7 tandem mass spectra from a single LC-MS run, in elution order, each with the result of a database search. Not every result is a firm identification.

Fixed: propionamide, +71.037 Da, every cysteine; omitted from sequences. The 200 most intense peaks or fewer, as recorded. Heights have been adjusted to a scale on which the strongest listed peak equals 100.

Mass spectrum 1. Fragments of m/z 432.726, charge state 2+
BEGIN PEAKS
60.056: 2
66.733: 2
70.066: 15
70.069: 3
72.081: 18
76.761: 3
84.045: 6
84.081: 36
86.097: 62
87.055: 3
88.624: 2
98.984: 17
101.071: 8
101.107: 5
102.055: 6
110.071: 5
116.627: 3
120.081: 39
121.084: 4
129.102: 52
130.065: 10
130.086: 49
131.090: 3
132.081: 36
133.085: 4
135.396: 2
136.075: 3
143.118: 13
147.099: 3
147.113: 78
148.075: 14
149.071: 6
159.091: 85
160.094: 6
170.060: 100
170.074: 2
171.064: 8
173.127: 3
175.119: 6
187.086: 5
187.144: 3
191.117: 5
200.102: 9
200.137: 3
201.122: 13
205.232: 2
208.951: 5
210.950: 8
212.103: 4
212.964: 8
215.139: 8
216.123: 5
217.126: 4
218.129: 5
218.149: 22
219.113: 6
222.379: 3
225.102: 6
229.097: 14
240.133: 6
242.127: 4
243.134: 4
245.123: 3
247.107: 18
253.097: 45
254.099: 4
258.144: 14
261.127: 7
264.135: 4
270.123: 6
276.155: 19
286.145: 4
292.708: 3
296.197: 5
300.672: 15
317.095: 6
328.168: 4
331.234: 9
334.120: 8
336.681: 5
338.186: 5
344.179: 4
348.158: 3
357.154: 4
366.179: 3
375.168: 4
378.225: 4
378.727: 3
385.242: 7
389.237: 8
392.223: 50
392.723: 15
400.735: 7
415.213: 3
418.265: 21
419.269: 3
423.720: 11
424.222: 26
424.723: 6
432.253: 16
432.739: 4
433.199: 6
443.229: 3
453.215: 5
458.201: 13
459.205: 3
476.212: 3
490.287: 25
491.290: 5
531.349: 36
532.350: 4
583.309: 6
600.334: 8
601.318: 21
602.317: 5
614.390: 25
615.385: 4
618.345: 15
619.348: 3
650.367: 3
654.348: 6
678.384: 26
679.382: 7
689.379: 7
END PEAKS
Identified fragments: 147.113: y1 +K | 276.155: y2 +E | 389.237: y3 +L | 490.287: y4 +T | 618.345: y5 +Q | 689.379: y6 +A | 247.107: b2 +[Formyl]-FA | 375.168: b3 +Q | 476.212: b4 +T | 129.102: y1-18 | 130.086: y1-17 | 258.144: y2-18 | 600.334: y5-18 | 601.318: y5-17 | 300.672: y5-18^2 | 336.681: y6-17^2 | 229.097: b2-18 | 357.154: b3-18 | 458.201: b4-18 | 148.075: a1 | 219.113: a2 | 423.720: parent-18^2 | 344.179: int. TLE | 84.045: Imm-E-18 | 84.081: Imm-K-17 | 86.097: Imm-L/I | 101.071: Imm-Q | 101.107: Imm-K | 102.055: Imm-E | 120.081: Imm-F | 121.084: Imm-F+i | 131.090: y1-17+i | 459.205: b4-18+i | 491.290: y4+i | 602.317: y5-17+i | 619.348: y5+i
What it could be:
1. [Formyl]-FAQTLEK: highly likely
Molecular formula: C39H61N9O13
Precursor neutral mass: 863.437 Da

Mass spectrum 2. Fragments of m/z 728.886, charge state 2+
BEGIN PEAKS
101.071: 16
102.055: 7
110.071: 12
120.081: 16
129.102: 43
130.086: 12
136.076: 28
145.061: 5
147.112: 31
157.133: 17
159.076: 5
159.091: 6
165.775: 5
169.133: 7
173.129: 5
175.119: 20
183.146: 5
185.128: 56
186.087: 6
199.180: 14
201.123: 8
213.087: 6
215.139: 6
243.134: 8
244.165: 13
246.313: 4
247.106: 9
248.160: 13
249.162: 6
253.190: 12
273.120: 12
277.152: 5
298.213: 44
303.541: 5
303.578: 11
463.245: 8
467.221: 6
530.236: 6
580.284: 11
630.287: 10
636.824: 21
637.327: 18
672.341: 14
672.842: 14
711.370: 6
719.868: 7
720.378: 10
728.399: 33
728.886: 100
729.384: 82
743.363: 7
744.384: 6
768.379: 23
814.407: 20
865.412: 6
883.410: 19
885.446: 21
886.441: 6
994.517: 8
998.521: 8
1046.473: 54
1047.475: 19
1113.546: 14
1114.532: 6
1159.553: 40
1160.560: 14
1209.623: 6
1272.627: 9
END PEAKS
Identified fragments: 147.112: y1 +K | 248.160: y2 +T | 463.245: y4 +TN | 883.410: y8 | 1046.473: y9 +Y | 1159.553: y10 +I | 580.284: y10^2 | 1272.627: y11 +I | 636.824: y11^2 | 672.341: y12^2 +A | 185.128: b2 +IA | 298.213: b3 +I | 711.370: b6 +IYD[Cation:Na] | 994.517: b9 +SPV | 1209.623: b11 +TN | 129.102: y1-18 | 130.086: y1-17 | 157.133: a2 | 720.378: parent-17^2 | 728.886: parent^2 | 173.129: int. VT-28 | 201.123: int. VT | 277.152: int. IY | 136.076: Imm-Y | 637.327: y11^2+i | 672.842: y12^2+i | 729.384: parent^2+i | 1047.475: y9+i | 1160.560: y10+i
What it could be:
1. IAIIYDSPVTNTK plus a sodium ion in place of a proton (+21.982 Da), site not determined: highly likely
Precursor neutral mass: 1455.757 Da

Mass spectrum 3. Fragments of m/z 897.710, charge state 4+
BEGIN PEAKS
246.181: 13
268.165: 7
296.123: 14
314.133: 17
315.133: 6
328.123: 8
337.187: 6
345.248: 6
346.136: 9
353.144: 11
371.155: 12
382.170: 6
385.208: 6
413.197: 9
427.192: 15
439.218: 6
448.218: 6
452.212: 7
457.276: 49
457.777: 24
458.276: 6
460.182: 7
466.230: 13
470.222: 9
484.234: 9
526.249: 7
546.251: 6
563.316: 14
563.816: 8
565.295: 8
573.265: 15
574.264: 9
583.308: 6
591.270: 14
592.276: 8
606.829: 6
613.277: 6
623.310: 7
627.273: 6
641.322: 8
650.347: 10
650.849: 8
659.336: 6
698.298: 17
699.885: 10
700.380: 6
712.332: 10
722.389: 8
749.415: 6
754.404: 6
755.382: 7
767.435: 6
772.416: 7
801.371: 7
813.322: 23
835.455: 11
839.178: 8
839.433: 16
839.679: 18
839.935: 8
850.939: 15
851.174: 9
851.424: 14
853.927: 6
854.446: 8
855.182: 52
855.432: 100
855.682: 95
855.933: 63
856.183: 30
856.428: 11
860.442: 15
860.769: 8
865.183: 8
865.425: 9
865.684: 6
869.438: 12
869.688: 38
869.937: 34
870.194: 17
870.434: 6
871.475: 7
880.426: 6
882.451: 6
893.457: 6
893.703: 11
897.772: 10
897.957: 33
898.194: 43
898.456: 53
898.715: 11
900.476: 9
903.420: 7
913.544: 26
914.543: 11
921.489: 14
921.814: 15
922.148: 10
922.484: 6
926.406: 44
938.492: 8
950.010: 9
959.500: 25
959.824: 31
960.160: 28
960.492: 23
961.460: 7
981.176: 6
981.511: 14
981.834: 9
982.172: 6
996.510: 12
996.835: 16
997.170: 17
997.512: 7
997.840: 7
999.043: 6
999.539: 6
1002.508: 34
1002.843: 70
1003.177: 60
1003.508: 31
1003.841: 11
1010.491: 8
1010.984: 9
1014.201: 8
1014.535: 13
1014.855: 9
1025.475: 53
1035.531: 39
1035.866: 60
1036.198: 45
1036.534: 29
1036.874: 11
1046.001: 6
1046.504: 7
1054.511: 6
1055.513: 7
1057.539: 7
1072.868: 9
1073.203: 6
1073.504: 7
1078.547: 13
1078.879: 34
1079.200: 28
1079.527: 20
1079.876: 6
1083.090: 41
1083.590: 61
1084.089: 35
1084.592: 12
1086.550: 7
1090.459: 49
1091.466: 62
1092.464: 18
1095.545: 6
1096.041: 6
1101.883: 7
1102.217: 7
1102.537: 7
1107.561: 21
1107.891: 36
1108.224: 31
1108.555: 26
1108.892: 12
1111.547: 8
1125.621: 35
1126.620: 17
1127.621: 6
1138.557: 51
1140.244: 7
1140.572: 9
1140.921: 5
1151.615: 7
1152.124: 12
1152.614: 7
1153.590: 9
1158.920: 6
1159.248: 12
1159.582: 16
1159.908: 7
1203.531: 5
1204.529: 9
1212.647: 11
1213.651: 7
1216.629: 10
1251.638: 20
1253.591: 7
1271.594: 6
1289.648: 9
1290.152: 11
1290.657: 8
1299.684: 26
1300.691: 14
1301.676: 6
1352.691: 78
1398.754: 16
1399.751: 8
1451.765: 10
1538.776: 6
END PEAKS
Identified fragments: 246.181: y2 +VK | 345.248: y3 +V | 913.544: y8 | 457.276: y8^2 | 1125.621: y10 +PD | 563.316: y10^2 | 1212.647: y11 +S | 606.829: y11^2 | 1299.684: y12 +S | 650.347: y12^2 | 1398.754: y13 +V | 699.885: y13^2 | 749.415: y14^2 +V | 835.455: y16^2 +TA | 999.043: y19^2 +VVE | 1083.090: y21^2 +PA | 722.389: y21^3 | 1151.615: y22^2 +H | 1289.648: y24^2 +M[Oxidation]E | 921.489: y26^3 +AL | 959.500: y27^3 +N | 1002.508: y28^3 +E | 1035.531: y29^3 +V | 1078.547: y30^3 +E | 1107.561: y31^3 +S | 855.182: y32^4 +P | 1158.920: y33^3 +G | 869.438: y33^4 | 268.165: b3 +IGP | 484.234: b5 +SE | 583.308: b6 +V | 712.332: b13^2 | 1010.491: b19^2 | 1046.001: b20^2 +A | 1095.545: b21^2 +V | 337.187: b4-18 | 466.230: b5-18 | 565.295: b6-18 | 893.457: parent-17^4 | 296.123: int. PSE-18 | 314.133: int. PSE | 371.155: int. GPSE | 385.208: int. GEVV | 439.218: int. PDP[Oxidation]I | 457.777: y8^2+i | 458.276: y8^2+2i | 563.816: y10^2+i | 650.849: y12^2+i | 700.380: y13^2+i | 855.432: y32^4+i | 855.682: y32^4+2i | 855.933: y32^4+3i | 869.688: y33^4+i | 869.937: y33^4+2i | 870.194: y33^4+3i | 893.703: parent-17^4+i | 914.543: y8+i | 999.539: y19^2+i | 1002.843: y28^3+i | 1003.177: y28^3+2i | 1003.508: y28^3+3i | 1010.984: b19^2+i | 1035.866: y29^3+i | 1036.198: y29^3+2i | 1036.534: y29^3+3i | 1046.504: b20^2+i | 1078.879: y30^3+i | 1083.590: y21^2+i | 1084.089: y21^2+2i | 1084.592: y21^2+3i | 1096.041: b21^2+i | 1107.891: y31^3+i | 1108.224: y31^3+2i | 1108.555: y31^3+3i | 1126.620: y10+i | 1127.621: y10+2i | 1152.124: y22^2+i | 1159.248: y33^3+i | 1159.582: y33^3+2i | 1159.908: y33^3+3i | 1213.651: y11+i | 1290.152: y24^2+i | 1290.657: y24^2+2i | 1300.691: y12+i | 1399.751: y13+i
What it could be:
1. IGPSEVENALM[Oxidation]EHPAVVETAVVSSPDP[Oxidation]IRGEVVK: more likely than not
Precursor neutral mass: 3586.811 Da

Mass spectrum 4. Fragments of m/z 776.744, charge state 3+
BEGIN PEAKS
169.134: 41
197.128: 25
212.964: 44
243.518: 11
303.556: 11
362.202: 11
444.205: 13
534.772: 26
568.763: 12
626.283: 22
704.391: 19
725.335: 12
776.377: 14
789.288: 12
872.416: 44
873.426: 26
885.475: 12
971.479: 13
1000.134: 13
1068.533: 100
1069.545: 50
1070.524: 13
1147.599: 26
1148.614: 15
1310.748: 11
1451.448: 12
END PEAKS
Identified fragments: 362.202: y3 +SQK | 626.283: y5 +TM[Dioxidation] | 725.335: y6 +V | 872.416: y7 +F | 971.479: y8 +V | 1068.533: y9 +P | 534.772: y9^2 | 704.391: b6 | 1147.599: b10 | 169.134: int. PV-28 | 197.128: int. PV | 444.205: int. VTDQ | 873.426: y7+i | 1069.545: y9+i
What it could be:
1. VKDVYVVTDQIPVFVTM[Dioxidation]SQK: about even
Precursor neutral mass: 2327.210 Da

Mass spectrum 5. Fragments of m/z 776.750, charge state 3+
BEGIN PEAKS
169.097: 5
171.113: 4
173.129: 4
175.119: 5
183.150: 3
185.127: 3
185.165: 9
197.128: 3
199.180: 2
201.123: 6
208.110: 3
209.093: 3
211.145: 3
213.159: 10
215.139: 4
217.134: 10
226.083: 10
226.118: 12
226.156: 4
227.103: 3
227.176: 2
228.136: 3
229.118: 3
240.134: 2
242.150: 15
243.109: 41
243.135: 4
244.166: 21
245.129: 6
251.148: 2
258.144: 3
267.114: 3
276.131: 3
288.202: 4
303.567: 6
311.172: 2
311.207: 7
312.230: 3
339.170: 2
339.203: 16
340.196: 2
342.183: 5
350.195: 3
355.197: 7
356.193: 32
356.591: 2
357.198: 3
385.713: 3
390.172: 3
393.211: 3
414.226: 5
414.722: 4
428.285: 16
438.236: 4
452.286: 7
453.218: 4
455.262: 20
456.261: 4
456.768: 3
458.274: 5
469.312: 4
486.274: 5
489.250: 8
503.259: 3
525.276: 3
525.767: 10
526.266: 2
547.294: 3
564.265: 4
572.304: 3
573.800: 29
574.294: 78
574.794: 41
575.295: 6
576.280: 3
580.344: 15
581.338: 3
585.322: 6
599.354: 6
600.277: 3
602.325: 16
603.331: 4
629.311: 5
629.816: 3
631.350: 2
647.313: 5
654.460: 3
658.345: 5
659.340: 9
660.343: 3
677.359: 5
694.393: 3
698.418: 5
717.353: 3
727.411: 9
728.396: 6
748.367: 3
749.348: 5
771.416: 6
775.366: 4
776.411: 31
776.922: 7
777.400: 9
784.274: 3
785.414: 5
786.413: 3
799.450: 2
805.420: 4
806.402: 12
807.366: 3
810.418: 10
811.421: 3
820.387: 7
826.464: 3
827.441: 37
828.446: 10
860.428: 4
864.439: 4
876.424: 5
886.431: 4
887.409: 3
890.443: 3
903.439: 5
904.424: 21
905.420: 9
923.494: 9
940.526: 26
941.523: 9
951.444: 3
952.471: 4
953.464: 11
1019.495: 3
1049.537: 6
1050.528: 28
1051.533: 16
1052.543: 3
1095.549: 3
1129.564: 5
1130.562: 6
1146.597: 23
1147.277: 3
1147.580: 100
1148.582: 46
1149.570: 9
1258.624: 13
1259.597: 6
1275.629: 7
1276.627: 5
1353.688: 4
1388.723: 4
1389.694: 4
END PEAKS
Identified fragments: 244.166: y2 +PK | 572.304: y5 +AQ[Deamidated]Q | 659.340: y6 +S | 806.402: y7 +F | 1050.528: y9 +PF | 525.767: y9^2 | 1147.580: y10 +P | 574.294: y10^2 | 1275.629: y11 +Q | 1388.723: y12 +L | 243.109: b2 +NQ | 356.193: b3 +I | 455.262: b4 +V | 602.325: b5 +F | 827.441: b8 +PAG | 940.526: b9 +I | 226.156: y2-18 | 355.197: y3-17 | 1129.564: y10-18 | 1130.562: y10-17 | 629.311: y11-18^2 | 226.083: b2-17 | 339.170: b3-17 | 438.236: b4-17 | 810.418: b8-17 | 923.494: b9-17 | 799.450: a8 | 169.097: int. PA | 171.113: int. GI | 185.165: int. IV-28 | 199.180: int. IL-28 | 213.159: int. IV | 217.134: int. FP-28 | 226.118: int. QP | 227.176: int. IL | 242.150: int. QI | 245.129: int. FP | 339.203: int. LQP | 342.183: int. PPF | 452.286: int. ILQP | 489.250: int. PPFF | 576.280: int. PPFFS | 580.344: int. PAGILQ | 357.198: b3+i | 456.261: b4+i | 526.266: y9^2+i | 574.794: y10^2+i | 575.295: y10^2+2i | 603.331: b5+i | 629.816: y11-18^2+i | 660.343: y6+i | 811.421: b8-17+i | 828.446: b8+i | 941.523: b9+i | 1051.533: y9+i | 1052.543: y9+2i | 1148.582: y10+i | 1276.627: y11+i
What it could be:
1. NQIVFPAGILQPPFFSAQ[Deamidated]QPK: about even
2. NQIVFPAGILQPPFFSAQQ[Deamidated]PK: about even
The doubt is over which residue is modified.
Precursor neutral mass: 2327.228 Da

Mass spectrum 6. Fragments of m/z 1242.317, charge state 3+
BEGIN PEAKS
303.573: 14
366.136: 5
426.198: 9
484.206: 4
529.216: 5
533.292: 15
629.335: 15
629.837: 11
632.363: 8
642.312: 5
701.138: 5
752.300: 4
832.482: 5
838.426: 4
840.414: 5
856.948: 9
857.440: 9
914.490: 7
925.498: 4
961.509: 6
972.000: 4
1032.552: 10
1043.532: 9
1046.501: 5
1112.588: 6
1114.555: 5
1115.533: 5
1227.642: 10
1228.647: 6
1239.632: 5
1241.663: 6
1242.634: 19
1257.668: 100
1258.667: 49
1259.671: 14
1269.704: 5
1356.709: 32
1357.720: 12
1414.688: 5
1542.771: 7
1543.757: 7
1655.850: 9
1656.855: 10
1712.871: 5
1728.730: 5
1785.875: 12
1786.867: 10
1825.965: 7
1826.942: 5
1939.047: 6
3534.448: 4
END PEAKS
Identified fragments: 533.292: y5 | 632.363: y6 +V | 832.482: y8 +SL | 961.509: y9 +E | 1032.552: y10 +A | 1257.668: y12 +PQ | 629.335: y12^2 | 1785.875: y17 | 914.490: b9 | 1043.532: b10 +E | 1114.555: b11 +A | 1227.642: b12 +L | 1356.709: b13 +E | 1542.771: b14 +W | 1655.850: b15 +L | 1712.871: b16 +G | 856.948: b16^2 | 1825.965: b17 +L | 1939.047: b18 +L | 1239.632: y12-18 | 426.198: int. PQAE | 629.837: y12^2+i | 1228.647: b12+i | 1258.667: y12+i | 1259.671: y12+2i | 1357.720: b13+i | 1656.855: b15+i | 1786.867: y17+i
What it could be:
1. KLGGDTTQLEALEWLGLLGDEQVPQAESLVDALSK isolated at M+1: highly likely
Molecular formula: C164H267N41O57
Precursor neutral mass: 3723.929 Da (M+1 peak)

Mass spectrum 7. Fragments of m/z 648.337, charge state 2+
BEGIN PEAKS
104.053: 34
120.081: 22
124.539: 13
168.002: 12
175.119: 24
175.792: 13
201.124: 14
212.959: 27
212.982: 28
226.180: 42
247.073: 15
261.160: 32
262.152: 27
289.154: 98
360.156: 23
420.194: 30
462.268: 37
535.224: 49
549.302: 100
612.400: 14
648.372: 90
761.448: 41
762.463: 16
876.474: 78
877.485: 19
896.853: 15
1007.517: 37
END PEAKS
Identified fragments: 175.119: y1 +R | 262.152: y2 +S | 462.268: y4 +SL | 549.302: y5 +S | 761.448: y7 +LV | 876.474: y8 +D | 1007.517: y9 +M | 289.154: b2 +[Formyl]-FI | 420.194: b3 +M | 535.224: b4 +D | 261.160: a2 | 201.124: int. SL | 247.073: int. MD | 360.156: int. IMD | 104.053: Imm-M | 120.081: Imm-F | 877.485: y8+i
What it could be:
1. [Formyl]-FIMDLVSSLSR: highly likely
Molecular formula: C57H94N14O18S
Precursor neutral mass: 1294.659 Da

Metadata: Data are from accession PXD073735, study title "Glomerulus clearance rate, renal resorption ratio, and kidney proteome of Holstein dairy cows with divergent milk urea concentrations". Sample from Bos taurus. Experimental condition: strain: German Holstein; material: kidney cortex and medulla; medium: total mixed ration, 15% crude protein. The proteins underwent trypsin digestion. Data acquired on Q Exactive HF.